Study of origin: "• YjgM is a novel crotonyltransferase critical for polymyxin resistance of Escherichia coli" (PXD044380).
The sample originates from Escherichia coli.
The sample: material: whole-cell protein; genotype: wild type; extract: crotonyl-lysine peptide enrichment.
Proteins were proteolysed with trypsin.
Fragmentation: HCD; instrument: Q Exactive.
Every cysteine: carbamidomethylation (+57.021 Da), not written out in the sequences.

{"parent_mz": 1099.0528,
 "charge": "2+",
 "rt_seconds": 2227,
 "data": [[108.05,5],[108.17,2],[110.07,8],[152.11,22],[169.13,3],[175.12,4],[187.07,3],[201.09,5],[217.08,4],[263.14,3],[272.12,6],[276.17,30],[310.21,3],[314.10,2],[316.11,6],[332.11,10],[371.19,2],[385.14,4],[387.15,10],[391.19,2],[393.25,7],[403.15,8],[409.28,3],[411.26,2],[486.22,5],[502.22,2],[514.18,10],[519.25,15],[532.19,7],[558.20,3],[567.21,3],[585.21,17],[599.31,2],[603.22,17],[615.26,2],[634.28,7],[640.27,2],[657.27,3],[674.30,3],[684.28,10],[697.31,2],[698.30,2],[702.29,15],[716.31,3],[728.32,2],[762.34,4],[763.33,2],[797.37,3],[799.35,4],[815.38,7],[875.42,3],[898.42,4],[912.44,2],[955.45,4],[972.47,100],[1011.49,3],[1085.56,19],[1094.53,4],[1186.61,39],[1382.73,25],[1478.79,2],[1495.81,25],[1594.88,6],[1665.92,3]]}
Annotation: 175.12 = y1 | 187.07 = DA internal | 201.09 = AE internal | 217.08 = b2 | 272.12 = AEA internal | 276.17 = y2 | 310.21 = LK[Crotonyl] internal | 314.10 = b3-H2O | 316.11 = EDA internal | 332.11 = b3 | 371.19 = AEAV internal | 385.14 = b4-H2O | 387.15 = DAEA internal | 391.19 = y3 | 393.25 = LK[Crotonyl]T-H2O internal | 403.15 = b4 | 409.28 = VLK[Crotonyl] internal | 411.26 = LK[Crotonyl]T internal | 502.22 = y4-NH3 | 514.18 = b5-H2O | 519.25 = y4 | 532.19 = b5 | 585.21 = b6-H2O | 603.22 = b6 | 634.28 = y5 | 674.30 = a7 | 684.28 = b7-H2O | 697.31 = PLQDQD internal | 702.29 = b7 | 762.34 = y6 | 797.37 = b8-H2O | 815.38 = b8 | 875.42 = y7 | 955.45 = y8-NH3 | 972.47 = y8 | 1011.49 = b9 | 1085.56 = y9 | 1094.53 = b10-H2O | 1186.61 = y10 | 1382.73 = y11 | 1478.79 = y12-NH3 | 1495.81 = y12 | 1594.88 = y13 | 1665.92 = y14
ID: SEDAEAVLK[Crotonyl]TIPLQDQDTR - very high
Mods: crotonylation on K9 | Error: +0.0 ppm | Explained intensity: 85% | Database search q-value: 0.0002 | Protein match: Chaperedoxin (cnoX, P77395) | Measured neutral mass: 2196.091 Da | Residues whose order the peaks leave open: S1-E2